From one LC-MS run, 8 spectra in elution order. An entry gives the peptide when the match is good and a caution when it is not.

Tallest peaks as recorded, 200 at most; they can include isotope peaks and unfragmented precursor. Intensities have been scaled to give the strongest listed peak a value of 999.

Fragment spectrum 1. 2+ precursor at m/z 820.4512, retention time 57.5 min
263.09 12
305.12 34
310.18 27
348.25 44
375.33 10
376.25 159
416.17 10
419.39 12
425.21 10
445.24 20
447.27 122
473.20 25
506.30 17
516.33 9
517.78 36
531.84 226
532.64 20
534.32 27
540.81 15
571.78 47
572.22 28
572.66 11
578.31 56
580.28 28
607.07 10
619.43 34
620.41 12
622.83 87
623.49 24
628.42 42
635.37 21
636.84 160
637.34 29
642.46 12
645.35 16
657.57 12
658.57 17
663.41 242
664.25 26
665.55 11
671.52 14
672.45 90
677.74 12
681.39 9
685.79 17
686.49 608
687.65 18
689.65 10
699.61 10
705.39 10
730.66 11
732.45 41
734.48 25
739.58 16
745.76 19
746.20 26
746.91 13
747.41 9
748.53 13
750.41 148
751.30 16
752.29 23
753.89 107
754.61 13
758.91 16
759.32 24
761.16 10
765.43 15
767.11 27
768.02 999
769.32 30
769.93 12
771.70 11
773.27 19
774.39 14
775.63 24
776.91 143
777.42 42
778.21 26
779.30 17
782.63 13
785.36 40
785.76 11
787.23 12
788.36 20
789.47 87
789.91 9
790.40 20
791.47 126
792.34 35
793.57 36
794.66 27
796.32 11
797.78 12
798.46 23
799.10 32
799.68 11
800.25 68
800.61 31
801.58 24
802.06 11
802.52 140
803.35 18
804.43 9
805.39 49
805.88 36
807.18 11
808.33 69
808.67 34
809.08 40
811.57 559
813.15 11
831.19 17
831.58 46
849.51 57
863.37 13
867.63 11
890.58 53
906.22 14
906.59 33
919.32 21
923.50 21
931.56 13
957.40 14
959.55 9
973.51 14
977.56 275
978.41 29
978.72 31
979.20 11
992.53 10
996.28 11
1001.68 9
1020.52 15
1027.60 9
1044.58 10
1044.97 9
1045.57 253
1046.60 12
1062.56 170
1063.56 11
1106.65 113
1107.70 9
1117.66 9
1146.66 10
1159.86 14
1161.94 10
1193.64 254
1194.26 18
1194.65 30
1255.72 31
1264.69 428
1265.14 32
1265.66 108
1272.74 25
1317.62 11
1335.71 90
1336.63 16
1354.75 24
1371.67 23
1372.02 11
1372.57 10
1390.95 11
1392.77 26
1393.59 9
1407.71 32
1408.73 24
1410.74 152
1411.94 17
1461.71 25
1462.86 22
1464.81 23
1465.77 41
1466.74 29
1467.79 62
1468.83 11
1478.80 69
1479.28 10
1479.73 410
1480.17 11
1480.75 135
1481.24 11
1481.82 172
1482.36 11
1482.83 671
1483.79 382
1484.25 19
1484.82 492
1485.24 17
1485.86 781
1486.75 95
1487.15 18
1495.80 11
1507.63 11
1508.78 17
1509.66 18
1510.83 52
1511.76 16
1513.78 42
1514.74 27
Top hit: (tmtpro)-AASESVGRPIVYS [high, 99%]
Calculated monoisotopic mass: 1638.8902 Da
Intensity explained: 43%
Order taken from the database: P9-I10
Fragment matches: y5 = 578.31 | y6 = 734.48 | y7 = 791.47 | y8 = 890.58 | y9 = 977.56 | y10 = 1106.65 | y11 = 1193.64 | y12 = 1264.69 | b1 = 376.25 | b2 = 447.27 | b3 = 534.32 | b4 = 663.41 | b5 = 750.41 | b6 = 849.51 | b7 = 906.59 | b8 = 1062.56 | b8++ = 531.84 | b10 = 1272.74 | b10++ = 636.84 | b11++ = 686.49 | b12++ = 768.02 | b5-H2O = 732.45 | b8-NH3 = 1045.57 | b10-NH3 = 1255.72 | b11-NH3 = 1354.75 | a1 = 348.25 | a4 = 635.37 | precursor-H2O++ = 811.57 | b4 iso1 = 664.25 | b5 iso1 = 751.30 | y7 iso1 = 792.34 | y9 iso1 = 978.41 | b8-NH3 iso1 = 1046.60 | b8 iso1 = 1063.56 | y10 iso1 = 1107.70

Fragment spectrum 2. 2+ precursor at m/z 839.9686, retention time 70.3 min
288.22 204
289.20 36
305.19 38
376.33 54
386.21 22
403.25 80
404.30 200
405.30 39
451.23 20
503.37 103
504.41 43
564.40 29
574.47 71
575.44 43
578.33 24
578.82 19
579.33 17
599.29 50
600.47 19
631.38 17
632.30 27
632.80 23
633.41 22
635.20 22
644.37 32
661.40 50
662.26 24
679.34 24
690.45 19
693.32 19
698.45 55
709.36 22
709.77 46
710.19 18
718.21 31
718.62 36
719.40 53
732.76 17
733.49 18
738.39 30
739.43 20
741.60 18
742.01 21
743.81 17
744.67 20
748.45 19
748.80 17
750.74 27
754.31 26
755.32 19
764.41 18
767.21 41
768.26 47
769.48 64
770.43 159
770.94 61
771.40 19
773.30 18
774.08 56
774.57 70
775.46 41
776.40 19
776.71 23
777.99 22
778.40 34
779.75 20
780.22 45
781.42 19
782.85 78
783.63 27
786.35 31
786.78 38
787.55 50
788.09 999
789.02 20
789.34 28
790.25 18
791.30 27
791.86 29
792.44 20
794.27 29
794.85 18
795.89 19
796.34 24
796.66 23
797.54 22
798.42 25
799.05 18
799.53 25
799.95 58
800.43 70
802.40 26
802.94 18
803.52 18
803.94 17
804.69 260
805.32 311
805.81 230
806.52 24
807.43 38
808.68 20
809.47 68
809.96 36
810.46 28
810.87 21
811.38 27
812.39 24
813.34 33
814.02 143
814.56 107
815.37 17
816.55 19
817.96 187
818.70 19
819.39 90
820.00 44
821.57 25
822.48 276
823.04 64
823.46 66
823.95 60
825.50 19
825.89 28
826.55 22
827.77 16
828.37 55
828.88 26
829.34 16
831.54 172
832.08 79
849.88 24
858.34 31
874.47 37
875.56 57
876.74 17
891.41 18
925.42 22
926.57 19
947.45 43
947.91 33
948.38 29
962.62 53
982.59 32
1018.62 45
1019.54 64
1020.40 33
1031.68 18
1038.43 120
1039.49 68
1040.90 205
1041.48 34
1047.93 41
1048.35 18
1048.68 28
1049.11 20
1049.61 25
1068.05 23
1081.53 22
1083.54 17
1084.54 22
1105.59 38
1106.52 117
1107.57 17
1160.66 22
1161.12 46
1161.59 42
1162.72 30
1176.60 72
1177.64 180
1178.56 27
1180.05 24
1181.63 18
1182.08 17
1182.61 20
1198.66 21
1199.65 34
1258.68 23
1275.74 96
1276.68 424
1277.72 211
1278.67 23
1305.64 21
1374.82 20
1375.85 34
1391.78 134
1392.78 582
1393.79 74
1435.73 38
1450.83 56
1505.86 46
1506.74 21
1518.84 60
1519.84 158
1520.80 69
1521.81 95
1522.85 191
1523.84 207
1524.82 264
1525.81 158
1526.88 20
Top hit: (tmtpro)-VVASGGVSSLDDLR [high, 99%]
Calculated monoisotopic mass: 1677.9222 Da
Intensity explained: 19%
Order taken from the database: G5-V7, L10-D11, L13-R14
Fragment matches: y2 = 288.22 | y3 = 403.25 | y7 = 805.32 | y10 = 1018.62 | y11 = 1105.59 | y12 = 1176.60 | y13 = 1275.74 | b1 = 404.30 | b2 = 503.37 | b3 = 574.47 | b4 = 661.40 | b7 = 874.47 | b9 = 1048.68 | b11 = 1276.68 | b12 = 1391.78 | y3-NH3 = 386.21 | a1 = 376.33 | b1 iso1 = 405.30 | b2 iso1 = 504.41 | b4 iso1 = 662.26 | b11 iso1 = 1277.72

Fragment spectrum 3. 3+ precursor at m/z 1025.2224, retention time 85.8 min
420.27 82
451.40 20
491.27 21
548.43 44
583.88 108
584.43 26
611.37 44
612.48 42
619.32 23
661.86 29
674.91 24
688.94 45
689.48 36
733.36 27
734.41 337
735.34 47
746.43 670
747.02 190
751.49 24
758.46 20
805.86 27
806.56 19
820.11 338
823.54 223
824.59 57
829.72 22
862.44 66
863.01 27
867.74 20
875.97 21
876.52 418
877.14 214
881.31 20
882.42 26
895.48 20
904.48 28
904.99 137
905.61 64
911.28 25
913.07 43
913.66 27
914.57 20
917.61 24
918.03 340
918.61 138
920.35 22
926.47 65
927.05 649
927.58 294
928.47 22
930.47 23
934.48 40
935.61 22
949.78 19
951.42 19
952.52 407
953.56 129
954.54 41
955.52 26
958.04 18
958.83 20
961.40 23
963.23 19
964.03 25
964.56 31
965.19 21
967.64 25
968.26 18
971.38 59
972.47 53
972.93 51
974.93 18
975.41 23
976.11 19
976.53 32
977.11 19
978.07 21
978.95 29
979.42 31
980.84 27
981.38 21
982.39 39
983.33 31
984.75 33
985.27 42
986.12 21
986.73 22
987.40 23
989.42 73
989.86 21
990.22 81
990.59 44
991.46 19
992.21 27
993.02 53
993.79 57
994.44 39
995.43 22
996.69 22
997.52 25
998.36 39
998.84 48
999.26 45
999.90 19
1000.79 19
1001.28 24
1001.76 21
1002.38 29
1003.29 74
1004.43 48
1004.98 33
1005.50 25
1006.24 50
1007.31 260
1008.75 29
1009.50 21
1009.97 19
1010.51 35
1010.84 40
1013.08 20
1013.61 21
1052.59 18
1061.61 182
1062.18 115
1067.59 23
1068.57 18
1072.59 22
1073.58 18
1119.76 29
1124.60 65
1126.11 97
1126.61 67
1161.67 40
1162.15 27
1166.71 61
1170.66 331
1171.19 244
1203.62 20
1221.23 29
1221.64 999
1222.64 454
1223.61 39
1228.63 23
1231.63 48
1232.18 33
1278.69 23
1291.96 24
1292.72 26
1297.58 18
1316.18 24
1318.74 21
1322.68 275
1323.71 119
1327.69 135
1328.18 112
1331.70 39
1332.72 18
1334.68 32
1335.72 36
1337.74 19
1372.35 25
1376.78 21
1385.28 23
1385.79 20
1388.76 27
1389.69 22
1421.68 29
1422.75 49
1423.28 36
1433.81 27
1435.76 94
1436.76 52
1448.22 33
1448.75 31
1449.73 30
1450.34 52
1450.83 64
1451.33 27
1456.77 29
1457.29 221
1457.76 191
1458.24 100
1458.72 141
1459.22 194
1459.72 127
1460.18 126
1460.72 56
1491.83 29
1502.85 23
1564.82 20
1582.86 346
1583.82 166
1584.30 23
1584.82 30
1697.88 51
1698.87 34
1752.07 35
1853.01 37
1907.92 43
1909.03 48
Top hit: (tmtpro)-DAGADK(tmtpro)PLDFLTPGDEPNPALGVR [high, 99%]
Calculated monoisotopic mass: 3072.6377 Da
Intensity explained: 51%
Order taken from the database: G3-A4, P7-L8, P17-R24
Fragment matches: y8 = 823.54 | y9 = 952.52 | y10 = 1067.59 | y11 = 1124.60 | y12 = 1221.64 | y12++ = 611.37 | y13 = 1322.68 | y14 = 1435.76 | y15 = 1582.86 | y16 = 1697.88 | y18 = 1907.92 | y19++ = 1170.66 | y23++ = 1327.69 | b1 = 420.27 | b2 = 491.27 | b4 = 619.32 | b5 = 734.41 | b6 = 1166.71 | b6++ = 583.88 | b8 = 1376.78 | b9 = 1491.83 | b9++ = 746.43 | b10++ = 820.11 | b11 = 1752.07 | b11++ = 876.52 | b12 = 1853.01 | b12++ = 927.05 | b15++ = 1061.61 | b16++ = 1126.11 | b12-H2O++ = 918.03 | b5 iso1 = 735.34 | y8 iso1 = 824.59 | y9 iso1 = 953.56 | y10 iso1 = 1068.57 | y12 iso1 = 1222.64 | y13 iso1 = 1323.71 | y14 iso1 = 1436.76 | y15 iso1 = 1583.82 | y16 iso1 = 1698.87 | y18 iso1 = 1909.03

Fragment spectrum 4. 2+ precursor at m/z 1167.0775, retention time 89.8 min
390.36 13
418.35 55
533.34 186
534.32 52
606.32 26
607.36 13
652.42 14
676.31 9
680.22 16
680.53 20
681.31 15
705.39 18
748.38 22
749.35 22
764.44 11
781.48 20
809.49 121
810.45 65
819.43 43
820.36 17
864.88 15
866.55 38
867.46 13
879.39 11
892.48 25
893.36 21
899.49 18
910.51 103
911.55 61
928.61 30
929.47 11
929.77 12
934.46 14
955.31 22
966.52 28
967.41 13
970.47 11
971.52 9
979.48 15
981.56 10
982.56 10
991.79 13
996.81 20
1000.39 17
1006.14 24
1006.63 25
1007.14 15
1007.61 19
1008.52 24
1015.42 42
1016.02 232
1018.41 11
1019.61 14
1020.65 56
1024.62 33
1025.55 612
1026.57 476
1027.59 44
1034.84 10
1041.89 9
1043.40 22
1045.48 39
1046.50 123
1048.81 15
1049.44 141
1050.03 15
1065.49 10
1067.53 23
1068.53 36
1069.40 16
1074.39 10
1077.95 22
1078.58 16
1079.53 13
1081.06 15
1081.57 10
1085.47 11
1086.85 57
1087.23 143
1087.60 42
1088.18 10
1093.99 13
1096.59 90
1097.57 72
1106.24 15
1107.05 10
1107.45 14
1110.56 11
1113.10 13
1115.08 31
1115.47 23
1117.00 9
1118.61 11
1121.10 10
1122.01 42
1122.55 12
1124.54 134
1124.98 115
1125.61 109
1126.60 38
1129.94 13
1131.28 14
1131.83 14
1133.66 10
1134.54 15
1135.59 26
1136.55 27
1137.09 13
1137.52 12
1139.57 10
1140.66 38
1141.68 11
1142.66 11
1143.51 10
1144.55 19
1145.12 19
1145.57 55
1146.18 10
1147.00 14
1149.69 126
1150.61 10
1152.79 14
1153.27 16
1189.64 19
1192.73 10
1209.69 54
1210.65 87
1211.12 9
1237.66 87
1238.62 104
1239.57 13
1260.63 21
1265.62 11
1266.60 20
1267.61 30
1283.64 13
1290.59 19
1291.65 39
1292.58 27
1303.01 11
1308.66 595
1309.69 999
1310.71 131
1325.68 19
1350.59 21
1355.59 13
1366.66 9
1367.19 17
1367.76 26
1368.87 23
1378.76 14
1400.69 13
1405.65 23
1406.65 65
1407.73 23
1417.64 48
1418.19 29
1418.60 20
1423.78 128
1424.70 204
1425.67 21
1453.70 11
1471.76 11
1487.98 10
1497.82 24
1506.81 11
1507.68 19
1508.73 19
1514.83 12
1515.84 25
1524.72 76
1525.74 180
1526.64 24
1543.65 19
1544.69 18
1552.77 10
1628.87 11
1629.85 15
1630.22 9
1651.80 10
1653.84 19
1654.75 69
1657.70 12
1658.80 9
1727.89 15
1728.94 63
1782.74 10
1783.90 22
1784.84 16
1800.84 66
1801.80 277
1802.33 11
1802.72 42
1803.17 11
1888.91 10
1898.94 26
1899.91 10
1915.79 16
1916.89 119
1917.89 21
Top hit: (tmtpro)-LDFETN(deam)ALGTFNVC(cam)EAAR [high, 99%]
Calculated monoisotopic mass: 2332.1330 Da
Intensity explained: 41%
Order taken from the database: F3-E4, N12-V13, C14-R18
Fragment matches: y5 = 606.32 | y7 = 819.43 | y8 = 966.52 | y9 = 1067.53 | y10 = 1124.54 | y11 = 1237.66 | y12 = 1308.66 | y13 = 1423.78 | y14 = 1524.72 | y16 = 1800.84 | b1 = 418.35 | b2 = 533.34 | b4 = 809.49 | b5 = 910.51 | b6 = 1025.55 | b7 = 1096.59 | b8 = 1209.69 | b9 = 1266.60 | b10 = 1367.76 | y9-H2O = 1049.44 | y12-NH3 = 1291.65 | y13-H2O = 1405.65 | y13-NH3 = 1406.65 | y16-NH3 = 1783.90 | y17-NH3 = 1898.94 | b5-H2O = 892.48 | b6-NH3 = 1008.52 | b11-NH3 = 1497.82 | a4 = 781.48 | a7 = 1068.53 | a9 = 1238.62 | y5 iso1 = 607.36 | b4 iso1 = 810.45 | y7 iso1 = 820.36 | b5 iso1 = 911.55 | y8 iso1 = 967.41 | b6 iso1 = 1026.57 | b7 iso1 = 1097.57 | y12-NH3 iso1 = 1292.58 | b10 iso1 = 1368.87 | y13-NH3 iso1 = 1407.73 | y16-NH3 iso1 = 1784.84 | y17-NH3 iso1 = 1899.91

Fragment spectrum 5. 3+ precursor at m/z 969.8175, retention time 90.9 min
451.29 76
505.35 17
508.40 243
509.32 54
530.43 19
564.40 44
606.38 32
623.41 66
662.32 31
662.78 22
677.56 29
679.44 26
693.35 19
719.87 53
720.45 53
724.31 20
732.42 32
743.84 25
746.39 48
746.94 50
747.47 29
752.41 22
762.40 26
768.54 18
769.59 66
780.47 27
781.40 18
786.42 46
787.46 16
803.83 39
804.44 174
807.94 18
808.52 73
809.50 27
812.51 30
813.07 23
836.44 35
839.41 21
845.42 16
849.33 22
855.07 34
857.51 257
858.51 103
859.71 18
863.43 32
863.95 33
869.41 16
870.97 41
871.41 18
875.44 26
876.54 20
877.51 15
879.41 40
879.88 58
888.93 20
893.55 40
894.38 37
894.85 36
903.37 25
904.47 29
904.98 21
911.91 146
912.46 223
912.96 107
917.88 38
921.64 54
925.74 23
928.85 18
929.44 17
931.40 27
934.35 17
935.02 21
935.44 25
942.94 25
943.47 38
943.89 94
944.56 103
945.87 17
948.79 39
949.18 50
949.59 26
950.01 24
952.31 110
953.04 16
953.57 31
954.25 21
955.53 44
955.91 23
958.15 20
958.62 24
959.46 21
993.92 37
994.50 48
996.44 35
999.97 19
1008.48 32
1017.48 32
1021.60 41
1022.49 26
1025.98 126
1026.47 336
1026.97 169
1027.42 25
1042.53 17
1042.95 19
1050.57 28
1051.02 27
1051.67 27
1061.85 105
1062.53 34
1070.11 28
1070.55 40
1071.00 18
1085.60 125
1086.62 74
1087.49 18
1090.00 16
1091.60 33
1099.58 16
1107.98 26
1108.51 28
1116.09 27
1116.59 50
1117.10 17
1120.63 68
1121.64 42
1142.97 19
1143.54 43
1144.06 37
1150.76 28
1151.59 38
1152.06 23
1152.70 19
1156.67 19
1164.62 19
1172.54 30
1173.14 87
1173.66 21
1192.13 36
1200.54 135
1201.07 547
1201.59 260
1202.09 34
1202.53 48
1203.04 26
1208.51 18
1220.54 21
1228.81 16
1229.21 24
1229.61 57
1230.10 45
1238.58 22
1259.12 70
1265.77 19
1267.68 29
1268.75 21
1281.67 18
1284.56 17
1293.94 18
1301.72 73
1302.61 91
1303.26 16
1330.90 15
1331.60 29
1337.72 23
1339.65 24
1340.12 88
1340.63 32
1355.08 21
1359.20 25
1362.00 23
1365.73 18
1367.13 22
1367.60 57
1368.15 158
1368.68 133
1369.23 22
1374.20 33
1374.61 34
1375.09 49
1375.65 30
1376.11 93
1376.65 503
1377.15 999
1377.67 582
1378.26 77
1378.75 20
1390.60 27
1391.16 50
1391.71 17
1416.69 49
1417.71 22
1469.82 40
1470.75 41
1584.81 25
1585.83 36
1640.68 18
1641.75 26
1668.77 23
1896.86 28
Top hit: (tmtpro)-SLTSSIQVFSDDTDLDAYDGK(tmtpro) with a sodium ion in place of a proton (+21.982 Da) (unlocalised) [low, 40%]
Fragment matches: y1 = 451.29 | y2 = 508.40 | y3 = 623.41 | y4 = 786.42 | y5 = 857.51 | y7 = 1085.60 | y9 = 1301.72 | y10 = 1416.69 | y14++ = 943.89 | y18++ = 1151.59 | b5 = 780.47 | b6 = 893.55 | b7 = 1021.60 | b8 = 1120.63 | b9 = 1267.68 | b14++ = 911.91 | b16++ = 1026.47 | b17++ = 1061.85 | y8 or b19++ = 1200.54 | y2 iso1 = 509.32 | b5 iso1 = 781.40 | y4 iso1 = 787.46 | y5 iso1 = 858.51 | b7 iso1 = 1022.49 | y7 iso1 = 1086.62 | b8 iso1 = 1121.64 | b9 iso1 = 1268.75 | y10 iso1 = 1417.71

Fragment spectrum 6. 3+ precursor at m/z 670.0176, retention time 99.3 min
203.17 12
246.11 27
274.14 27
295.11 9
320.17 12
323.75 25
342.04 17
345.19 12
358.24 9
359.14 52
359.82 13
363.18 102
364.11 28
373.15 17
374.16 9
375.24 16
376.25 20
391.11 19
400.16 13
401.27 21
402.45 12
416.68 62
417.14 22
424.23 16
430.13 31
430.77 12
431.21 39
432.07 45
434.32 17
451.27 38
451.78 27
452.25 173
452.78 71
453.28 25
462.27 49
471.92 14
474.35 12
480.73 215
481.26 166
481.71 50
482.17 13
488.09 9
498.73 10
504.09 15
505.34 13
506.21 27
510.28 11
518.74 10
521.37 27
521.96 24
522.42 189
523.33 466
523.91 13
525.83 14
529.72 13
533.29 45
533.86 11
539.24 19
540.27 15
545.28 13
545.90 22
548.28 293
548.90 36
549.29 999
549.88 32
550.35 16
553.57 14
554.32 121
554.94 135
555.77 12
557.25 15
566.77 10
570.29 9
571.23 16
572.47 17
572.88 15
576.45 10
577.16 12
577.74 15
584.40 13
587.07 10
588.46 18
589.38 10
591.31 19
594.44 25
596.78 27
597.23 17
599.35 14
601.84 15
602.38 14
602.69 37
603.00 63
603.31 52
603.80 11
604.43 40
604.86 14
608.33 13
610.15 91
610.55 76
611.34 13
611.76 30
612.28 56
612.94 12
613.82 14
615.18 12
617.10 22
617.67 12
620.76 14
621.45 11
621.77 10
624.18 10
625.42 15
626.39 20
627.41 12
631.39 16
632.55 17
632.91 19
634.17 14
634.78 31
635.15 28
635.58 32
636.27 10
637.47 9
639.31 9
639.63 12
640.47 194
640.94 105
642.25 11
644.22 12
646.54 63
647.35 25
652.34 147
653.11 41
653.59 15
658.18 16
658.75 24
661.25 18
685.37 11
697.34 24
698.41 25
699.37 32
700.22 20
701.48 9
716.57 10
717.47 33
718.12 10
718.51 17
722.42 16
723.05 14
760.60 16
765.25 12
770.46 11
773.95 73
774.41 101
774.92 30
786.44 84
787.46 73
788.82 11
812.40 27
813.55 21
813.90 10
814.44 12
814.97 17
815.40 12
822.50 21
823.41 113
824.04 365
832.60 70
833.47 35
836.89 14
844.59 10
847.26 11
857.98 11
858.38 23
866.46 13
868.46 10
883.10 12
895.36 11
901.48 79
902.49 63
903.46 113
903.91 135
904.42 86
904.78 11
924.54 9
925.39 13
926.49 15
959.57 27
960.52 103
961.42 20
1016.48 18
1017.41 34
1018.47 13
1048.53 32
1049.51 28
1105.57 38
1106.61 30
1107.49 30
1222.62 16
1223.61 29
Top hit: (tmtpro)-EVLADAGFDPNLVC(cam)LA [fairly high, 90%]
Calculated monoisotopic mass: 2007.0308 Da
Intensity explained: 19%
Order taken from the database: E1-V2, L3-A4, P10-L12, L15-A16
Fragment matches: y3 = 363.18 | y4 = 462.27 | y7 = 786.44 | y8 = 901.48 | y9 = 1048.53 | y10 = 1105.57 | b2 = 533.29 | b4 = 717.47 | b5 = 832.60 | b6++ = 452.25 | b7 = 960.52 | b7++ = 480.73 | b8++ = 554.32 | b12++ = 773.95 | b13++ = 823.41 | b14++ = 903.91 | y3 iso1 = 364.11 | b5 iso1 = 833.47 | b7 iso1 = 961.42 | y10 iso1 = 1106.61

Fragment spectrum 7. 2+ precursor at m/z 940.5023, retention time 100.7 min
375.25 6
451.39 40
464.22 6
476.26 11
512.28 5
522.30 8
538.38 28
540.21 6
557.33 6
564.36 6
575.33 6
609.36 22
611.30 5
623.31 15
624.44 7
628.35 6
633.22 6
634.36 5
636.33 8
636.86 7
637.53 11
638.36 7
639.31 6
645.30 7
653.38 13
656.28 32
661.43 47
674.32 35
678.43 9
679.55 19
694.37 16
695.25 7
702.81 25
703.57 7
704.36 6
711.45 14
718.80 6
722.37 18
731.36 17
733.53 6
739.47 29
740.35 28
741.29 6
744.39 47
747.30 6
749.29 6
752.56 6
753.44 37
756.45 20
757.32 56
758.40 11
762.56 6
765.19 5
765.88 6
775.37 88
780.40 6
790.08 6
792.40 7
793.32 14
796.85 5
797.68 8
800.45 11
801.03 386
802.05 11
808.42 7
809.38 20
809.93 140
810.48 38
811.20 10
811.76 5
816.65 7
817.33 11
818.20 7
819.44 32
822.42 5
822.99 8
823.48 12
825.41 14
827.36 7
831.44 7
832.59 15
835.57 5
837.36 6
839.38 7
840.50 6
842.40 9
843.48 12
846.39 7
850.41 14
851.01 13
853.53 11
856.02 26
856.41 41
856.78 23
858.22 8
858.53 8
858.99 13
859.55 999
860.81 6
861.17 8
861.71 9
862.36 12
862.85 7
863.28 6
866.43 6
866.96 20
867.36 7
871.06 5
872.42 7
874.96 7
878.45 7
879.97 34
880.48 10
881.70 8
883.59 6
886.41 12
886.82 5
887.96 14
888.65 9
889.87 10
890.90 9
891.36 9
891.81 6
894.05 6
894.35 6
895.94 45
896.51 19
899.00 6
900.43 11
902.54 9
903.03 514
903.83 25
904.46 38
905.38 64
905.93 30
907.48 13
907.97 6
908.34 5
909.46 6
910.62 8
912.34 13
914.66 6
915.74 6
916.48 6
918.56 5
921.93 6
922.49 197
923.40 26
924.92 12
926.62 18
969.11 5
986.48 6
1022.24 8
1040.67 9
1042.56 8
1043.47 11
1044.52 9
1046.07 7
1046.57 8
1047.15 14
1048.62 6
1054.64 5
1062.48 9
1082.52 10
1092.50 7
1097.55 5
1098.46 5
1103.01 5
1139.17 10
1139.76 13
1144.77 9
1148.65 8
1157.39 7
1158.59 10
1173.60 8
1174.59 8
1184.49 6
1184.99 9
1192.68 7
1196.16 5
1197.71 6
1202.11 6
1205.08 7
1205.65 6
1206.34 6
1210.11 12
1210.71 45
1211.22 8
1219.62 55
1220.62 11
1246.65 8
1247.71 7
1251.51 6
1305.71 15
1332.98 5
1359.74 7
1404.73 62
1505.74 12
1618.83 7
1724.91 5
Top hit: (tmtpro)-GEGLPADVDFVTLVSG [fairly high, 90%]
Calculated monoisotopic mass: 1878.9899 Da
Intensity explained: 4%
Order taken from the database: G1-L4, P5-V11, T12-G16
Fragment matches: y12 = 1219.62 | b4 = 661.43 | b11 = 1404.73 | y8-H2O = 819.44 | y12 iso1 = 1220.62

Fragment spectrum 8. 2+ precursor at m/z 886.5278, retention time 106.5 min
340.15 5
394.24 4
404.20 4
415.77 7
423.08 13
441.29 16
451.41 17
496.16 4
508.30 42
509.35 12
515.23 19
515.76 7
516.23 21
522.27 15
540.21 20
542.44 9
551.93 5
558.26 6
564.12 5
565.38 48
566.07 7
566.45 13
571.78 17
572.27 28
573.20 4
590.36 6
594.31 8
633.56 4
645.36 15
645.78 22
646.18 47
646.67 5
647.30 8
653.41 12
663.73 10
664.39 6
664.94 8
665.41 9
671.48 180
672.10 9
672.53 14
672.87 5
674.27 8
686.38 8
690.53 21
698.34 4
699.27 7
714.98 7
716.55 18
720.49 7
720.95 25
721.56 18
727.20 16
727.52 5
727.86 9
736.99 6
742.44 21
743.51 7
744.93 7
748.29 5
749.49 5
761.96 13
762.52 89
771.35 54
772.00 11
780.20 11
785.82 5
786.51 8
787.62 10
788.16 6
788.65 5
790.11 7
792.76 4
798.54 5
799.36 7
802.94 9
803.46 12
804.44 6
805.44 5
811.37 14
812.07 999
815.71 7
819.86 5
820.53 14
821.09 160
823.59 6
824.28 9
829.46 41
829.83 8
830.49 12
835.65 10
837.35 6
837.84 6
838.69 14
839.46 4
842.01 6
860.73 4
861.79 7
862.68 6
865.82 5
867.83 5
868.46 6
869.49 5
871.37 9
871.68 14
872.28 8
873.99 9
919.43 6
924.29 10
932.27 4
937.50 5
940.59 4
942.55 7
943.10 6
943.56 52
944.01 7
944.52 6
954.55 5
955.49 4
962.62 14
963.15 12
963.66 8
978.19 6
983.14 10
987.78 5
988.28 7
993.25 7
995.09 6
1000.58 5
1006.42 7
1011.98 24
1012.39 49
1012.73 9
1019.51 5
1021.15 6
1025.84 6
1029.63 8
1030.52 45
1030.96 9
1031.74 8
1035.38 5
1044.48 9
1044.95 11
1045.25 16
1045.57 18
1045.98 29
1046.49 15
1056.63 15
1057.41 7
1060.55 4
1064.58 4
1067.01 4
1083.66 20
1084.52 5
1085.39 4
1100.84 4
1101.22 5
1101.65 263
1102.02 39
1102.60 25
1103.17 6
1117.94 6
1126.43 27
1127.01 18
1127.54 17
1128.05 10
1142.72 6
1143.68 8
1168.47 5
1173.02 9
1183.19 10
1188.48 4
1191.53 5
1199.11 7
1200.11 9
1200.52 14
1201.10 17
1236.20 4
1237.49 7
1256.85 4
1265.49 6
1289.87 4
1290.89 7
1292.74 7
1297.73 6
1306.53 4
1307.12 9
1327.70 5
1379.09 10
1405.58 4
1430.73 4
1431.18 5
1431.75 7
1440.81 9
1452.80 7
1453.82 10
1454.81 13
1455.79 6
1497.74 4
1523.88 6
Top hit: (tmtpro)-ANLLNLSAPELTVL [fairly high, 90%]
Calculated monoisotopic mass: 1771.0416 Da
Intensity explained: 17%
Order taken from the database: A1-L6, P9-L14
Fragment matches: y6 = 671.48 | y7 = 742.44 | y8 = 829.46 | b6 = 943.56 | b7 = 1030.52 | b8 = 1101.65 | b8-H2O = 1083.66 | y7 iso1 = 743.51 | b8-H2O iso1 = 1084.52

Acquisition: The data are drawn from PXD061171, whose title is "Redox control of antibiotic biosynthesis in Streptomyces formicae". Organism(s): Streptomyces formicae. Sample conditions: material: whole-cell biomass; medium: SFM agar; time: 5 days growth. Proteolytic enzyme: trypsin. Instrument = Orbitrap Eclipse; fragmentation = CID. Fragment tolerance: 0.5 m/z.